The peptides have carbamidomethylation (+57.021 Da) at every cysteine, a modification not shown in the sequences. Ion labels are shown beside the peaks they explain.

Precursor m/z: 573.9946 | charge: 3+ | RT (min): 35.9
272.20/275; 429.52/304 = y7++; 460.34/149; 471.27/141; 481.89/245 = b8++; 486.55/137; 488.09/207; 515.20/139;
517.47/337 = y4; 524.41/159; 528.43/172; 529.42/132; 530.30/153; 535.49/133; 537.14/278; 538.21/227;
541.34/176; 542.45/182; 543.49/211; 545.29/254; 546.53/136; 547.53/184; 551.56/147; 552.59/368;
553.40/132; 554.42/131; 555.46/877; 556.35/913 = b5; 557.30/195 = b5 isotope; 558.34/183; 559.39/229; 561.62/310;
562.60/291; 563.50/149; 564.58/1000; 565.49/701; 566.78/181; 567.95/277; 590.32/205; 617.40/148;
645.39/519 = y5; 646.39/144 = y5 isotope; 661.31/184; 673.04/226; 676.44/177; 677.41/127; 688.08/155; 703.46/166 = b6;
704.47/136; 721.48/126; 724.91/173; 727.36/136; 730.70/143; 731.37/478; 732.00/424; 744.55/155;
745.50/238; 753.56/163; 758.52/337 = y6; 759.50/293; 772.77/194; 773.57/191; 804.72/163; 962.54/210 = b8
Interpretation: RLTGQFCVIQTLKR (prob. 99%)
Molecular formula: C75H130N24O20S; Explained intensity: 21%; Bond coverage: 6 of 13; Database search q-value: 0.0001; Neutral mass: 1718.962 Da

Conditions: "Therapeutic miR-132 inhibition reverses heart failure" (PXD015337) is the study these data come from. The sample was sourced from Rattus norvegicus. Neonatal rat cardiomyocytes were transfected with pre-miR-132 or a negative control miRNA to study how miR-132 overexpression changes the membrane proteome. The proteomic data support a larger study of antimiR-132 as a heart failure therapy. Experimental condition: material: neonatal rat cardiomyocytes, membrane protein fraction. The proteins had been digested by trypsin. The mass spectrometer used for acquisition was Orbitrap Fusion Lumos. MS2 resolution: low (0.5 m/z tolerance).